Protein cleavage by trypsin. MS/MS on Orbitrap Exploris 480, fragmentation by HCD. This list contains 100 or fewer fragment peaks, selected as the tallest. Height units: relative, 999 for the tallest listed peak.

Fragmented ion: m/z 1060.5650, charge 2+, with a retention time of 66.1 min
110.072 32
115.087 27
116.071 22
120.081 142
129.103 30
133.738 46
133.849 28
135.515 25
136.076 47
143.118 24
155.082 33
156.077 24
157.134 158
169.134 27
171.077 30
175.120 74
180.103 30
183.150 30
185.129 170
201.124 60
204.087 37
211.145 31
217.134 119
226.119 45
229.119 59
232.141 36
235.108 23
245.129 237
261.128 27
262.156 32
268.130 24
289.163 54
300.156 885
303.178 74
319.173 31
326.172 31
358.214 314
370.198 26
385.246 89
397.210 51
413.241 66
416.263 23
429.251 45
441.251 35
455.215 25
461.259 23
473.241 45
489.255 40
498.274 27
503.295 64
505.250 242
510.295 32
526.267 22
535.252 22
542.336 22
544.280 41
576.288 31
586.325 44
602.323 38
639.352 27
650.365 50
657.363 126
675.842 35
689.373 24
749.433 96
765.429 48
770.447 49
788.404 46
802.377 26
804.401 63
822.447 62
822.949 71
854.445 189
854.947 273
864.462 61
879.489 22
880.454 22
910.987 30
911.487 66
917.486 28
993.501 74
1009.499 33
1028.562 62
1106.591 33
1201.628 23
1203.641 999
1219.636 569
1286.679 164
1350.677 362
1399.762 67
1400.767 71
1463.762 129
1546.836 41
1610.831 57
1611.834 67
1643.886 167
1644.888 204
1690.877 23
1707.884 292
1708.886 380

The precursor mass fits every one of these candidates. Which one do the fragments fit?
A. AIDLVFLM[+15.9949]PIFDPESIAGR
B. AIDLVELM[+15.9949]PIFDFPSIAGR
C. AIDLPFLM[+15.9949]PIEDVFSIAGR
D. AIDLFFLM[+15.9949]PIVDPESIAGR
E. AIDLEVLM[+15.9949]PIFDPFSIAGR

C, sequence AIDLPFLM[+15.9949]PIEDVFSIAGR.

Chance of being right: 0.99
Peak annotations:
* 120.08 = imm F
* 157.13 = a2
* 175.12 = y1
* 183.15 = LP-28 internal
* 185.13 = b2
* 201.12 = SI internal
* 211.15 = LP internal
* 217.13 = PF-28 internal
* 229.12 = ID internal
* 232.14 = y2
* 235.11 = FS internal
* 245.13 = PF internal
* 261.13 = LM[+15.9949] internal
* 300.16 = b3
* 303.18 = y3
* 326.17 = DLP internal
* 358.21 = LPF internal
* 385.25 = a4
* 413.24 = b4
* 416.26 = y4
* 455.22 = PIED internal
* 473.24 = DLPF internal
* 503.30 = y5
* 505.25 = PFLM[+15.9949] internal
* 510.30 = b5
* 602.32 = y11^2
* 639.35 = b6-18
* 650.37 = y6
* 657.36 = b6
* 675.84 = y12^2
* 749.43 = y7
* 770.45 = b7
* 822.45 = y15-64^2
* 822.95 = y15-64^2 iso1
* 854.45 = y15^2
* 854.95 = y15^2 iso1
* 864.46 = y8
* 910.99 = y16^2
* 917.49 = b8
* 993.50 = y9
* 1028.56 = parent-64^2
* 1106.59 = y10
* 1203.64 = y11
* 1286.68 = y12-64
* 1350.68 = y12
* 1399.76 = y13-64
* 1400.77 = y13-64 iso1
* 1463.76 = y13
* 1546.84 = y14-64
* 1610.83 = y14
* 1611.83 = y14 iso1
* 1643.89 = y15-64
* 1644.89 = y15-64 iso1
* 1707.88 = y15
* 1708.89 = y15 iso1